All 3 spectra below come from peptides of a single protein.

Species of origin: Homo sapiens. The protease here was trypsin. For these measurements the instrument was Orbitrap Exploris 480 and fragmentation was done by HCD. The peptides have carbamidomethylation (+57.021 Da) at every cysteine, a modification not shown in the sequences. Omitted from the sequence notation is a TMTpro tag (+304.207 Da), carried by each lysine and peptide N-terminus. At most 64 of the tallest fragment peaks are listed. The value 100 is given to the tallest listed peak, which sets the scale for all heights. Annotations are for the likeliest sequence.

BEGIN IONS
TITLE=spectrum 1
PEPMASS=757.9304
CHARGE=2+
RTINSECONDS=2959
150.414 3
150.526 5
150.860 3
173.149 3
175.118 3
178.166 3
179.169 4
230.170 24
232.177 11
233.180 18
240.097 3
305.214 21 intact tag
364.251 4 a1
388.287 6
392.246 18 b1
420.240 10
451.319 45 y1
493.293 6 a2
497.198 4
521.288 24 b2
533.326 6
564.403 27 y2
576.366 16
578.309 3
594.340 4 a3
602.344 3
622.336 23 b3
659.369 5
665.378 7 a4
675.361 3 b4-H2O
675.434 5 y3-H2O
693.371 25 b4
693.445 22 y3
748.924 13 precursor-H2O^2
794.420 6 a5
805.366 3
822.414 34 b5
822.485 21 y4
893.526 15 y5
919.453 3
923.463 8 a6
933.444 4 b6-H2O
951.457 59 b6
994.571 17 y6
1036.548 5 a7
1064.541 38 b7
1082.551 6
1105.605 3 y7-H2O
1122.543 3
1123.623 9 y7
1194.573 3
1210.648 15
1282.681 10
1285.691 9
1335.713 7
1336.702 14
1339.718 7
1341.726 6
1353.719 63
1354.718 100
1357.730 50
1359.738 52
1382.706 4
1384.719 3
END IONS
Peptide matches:
  SETAEELK	99%

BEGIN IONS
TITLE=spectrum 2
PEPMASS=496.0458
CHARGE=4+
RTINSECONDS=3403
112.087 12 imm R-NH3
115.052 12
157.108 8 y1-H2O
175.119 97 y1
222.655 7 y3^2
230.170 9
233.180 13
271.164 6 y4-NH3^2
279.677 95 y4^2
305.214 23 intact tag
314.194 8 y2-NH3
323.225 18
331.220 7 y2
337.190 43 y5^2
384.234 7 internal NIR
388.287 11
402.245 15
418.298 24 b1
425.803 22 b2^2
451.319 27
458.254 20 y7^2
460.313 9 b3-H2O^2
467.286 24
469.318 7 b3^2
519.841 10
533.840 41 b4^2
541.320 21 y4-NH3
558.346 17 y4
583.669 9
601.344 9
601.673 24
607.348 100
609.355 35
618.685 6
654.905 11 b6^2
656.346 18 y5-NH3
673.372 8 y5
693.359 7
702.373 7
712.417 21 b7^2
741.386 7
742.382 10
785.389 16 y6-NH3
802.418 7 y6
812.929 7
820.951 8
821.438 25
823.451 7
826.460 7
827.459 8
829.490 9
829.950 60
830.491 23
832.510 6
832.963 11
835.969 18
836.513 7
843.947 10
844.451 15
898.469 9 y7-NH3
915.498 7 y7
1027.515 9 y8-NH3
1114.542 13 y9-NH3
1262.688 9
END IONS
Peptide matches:
  LKSELEDNIRR	99%

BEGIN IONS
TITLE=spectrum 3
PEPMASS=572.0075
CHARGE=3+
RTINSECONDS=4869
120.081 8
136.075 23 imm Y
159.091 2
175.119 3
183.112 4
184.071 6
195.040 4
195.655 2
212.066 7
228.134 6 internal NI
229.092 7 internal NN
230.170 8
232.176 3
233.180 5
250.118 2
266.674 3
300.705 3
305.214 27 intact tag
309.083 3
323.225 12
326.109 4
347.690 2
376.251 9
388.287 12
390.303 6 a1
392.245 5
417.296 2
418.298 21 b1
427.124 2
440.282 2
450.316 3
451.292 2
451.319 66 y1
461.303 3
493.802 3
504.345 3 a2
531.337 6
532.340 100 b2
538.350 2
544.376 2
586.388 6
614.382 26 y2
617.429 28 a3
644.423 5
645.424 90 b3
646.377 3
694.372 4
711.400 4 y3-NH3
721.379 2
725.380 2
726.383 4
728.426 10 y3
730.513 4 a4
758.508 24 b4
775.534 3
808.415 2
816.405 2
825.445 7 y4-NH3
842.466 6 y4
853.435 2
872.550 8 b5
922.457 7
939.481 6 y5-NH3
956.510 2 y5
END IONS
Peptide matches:
  LNILNNNYK	99%

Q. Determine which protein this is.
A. Apolipoprotein L1 (APOL1, O14791).

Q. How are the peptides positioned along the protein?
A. LKSELEDNIRR (147-157), SETAEELK (365-372), LNILNNNYK (382-390).

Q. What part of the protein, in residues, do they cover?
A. The coverage comes to 28 of 398 residues, or 7%.